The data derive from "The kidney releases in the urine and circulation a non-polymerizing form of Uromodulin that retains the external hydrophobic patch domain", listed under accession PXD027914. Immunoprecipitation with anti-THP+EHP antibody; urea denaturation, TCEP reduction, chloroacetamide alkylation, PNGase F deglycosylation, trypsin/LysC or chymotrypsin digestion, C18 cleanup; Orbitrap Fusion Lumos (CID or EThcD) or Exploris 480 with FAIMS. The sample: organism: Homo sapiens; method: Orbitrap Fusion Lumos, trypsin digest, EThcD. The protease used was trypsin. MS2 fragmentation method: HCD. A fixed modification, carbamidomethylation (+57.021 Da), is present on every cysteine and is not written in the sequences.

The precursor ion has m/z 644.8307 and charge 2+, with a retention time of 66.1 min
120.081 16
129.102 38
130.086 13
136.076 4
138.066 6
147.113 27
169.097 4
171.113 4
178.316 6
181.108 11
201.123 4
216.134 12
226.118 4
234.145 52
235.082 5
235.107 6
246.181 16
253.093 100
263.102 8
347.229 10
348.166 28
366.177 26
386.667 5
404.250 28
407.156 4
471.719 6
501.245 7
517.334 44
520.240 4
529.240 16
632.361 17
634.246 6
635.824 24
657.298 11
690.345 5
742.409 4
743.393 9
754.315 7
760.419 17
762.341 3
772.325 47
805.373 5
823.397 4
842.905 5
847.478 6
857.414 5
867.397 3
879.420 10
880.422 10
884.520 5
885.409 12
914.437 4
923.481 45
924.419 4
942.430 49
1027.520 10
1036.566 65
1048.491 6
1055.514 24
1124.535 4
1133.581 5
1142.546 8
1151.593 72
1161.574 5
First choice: HDLYQDLGLSK, firm
Modified residues: none
Molecular formula: C57H89N15O19
Precursor error: +0.7 ppm
Cleavages seen: 10 of 10
Ions assigned: y1+ (147.113); y2+ (234.145); y3+ (347.229); y4+ (404.250); y5+ (517.334); y6+ (632.361); y7+ (760.419); y8+ (923.481); y9+ (1036.566); y10+ (1151.593); b2+ (253.093); b3+ (366.177); b4+ (529.240); b5+ (657.298); b6+ (772.325); b6++ (386.667); b7+ (885.409); b8+ (942.430); b8++ (471.719); b9+ (1055.514); b10+ (1142.546); y1-H2O+ (129.102); y1-NH3+ (130.086); y2-H2O+ (216.134); y7-H2O+ (742.409); y7-NH3+ (743.393); y10-H2O+ (1133.581); b2-H2O+ (235.082); b3-H2O+ (348.166); b6-H2O+ (754.315); b7-H2O+ (867.397); b8-H2O+ (924.419); b10-H2O+ (1124.535); a4+ (501.245); a7+ (857.414); a8+ (914.437); a9+ (1027.520); prec-H2O++ (635.824); int LG (171.113); int LS (201.123); int YQD (407.156); int DLYQ (520.240); imm Y (136.076)